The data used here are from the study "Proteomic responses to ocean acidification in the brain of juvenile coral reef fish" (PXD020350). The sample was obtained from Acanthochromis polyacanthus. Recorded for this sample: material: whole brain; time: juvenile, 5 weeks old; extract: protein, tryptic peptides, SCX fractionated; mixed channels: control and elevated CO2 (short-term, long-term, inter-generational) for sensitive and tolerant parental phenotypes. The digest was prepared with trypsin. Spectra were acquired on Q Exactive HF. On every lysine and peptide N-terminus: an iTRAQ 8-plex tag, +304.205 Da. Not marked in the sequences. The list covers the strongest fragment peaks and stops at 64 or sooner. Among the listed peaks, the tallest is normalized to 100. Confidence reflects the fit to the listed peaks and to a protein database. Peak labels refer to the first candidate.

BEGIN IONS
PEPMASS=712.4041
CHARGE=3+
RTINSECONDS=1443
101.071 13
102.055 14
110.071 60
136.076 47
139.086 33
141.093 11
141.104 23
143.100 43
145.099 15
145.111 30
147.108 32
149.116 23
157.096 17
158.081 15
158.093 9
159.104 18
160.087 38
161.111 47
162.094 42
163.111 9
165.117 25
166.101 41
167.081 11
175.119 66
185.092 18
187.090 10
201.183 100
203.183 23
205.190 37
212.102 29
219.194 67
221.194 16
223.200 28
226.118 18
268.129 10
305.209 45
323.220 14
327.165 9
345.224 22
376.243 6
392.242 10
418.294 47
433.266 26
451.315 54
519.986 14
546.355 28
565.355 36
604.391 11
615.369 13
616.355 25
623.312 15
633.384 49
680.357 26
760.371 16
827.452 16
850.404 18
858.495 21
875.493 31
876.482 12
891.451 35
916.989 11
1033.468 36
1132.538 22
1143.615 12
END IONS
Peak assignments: 451.315 is y1, 565.355 is y2, 875.493 is y4, 433.266 is b1, 546.355 is b2, 633.384 is b3, 858.495 is b5, 615.369 is b3-H2O, 616.355 is b3-NH3, 1143.615 is b8-H2O, 101.071 is immonium Q, 136.076 is immonium Y, 305.209 is cleaved tag
Sequences that fit:
#1 QISPQTTTVYFNK | 99%
Monoisotopic mass: 2134.1884 Da
Matched intensity: 23%
Bonds covered: 7 of 12
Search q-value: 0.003
Source protein: Sidoreflexin (A0A3Q1GE95)
Location: 344-356